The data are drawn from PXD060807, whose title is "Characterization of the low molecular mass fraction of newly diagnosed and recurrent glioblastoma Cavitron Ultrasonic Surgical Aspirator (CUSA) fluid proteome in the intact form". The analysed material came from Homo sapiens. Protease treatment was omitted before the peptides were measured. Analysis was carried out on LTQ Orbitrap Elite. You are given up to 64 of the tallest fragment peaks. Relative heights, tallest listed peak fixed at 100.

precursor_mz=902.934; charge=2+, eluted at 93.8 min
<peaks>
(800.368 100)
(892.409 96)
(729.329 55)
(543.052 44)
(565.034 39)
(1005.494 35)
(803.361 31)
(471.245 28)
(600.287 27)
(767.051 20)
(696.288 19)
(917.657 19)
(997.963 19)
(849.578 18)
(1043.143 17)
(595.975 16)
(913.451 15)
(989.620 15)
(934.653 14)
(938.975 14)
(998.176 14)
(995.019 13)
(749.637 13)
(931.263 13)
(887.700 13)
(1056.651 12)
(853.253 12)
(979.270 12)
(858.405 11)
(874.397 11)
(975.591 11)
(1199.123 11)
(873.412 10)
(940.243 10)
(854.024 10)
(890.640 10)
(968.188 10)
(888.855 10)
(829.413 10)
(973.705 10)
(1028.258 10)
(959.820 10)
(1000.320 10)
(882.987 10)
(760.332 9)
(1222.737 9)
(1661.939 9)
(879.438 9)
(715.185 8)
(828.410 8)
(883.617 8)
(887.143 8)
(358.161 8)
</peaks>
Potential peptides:
#1 [Acetyl]-SVELEEALPVTTAEGM[Oxidation]A, probable, 90%
Modifications: acetylation on the N-terminus and oxidation on M16; Chemical formula: C76H125N17O31S; Matched intensity: 41%; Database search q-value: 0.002; Protein match: Histone H1.10 (H1-10, Q92522); Location: 2-18; Taxon: Homo sapiens; Neutral mass: 1803.853 Da; Order not fixed by the main ion series: S1-E3, P9-V10, T11-A17
What each peak is:
m/z 696.288: y7
m/z 892.409: y9
m/z 1005.494: y10
m/z 358.161: b3
m/z 471.245: b4
m/z 600.287: b5
m/z 729.329: b6
m/z 800.368: b7
m/z 913.451: b8
m/z 828.410: y9-CH4SO
m/z 874.397: y9-H2O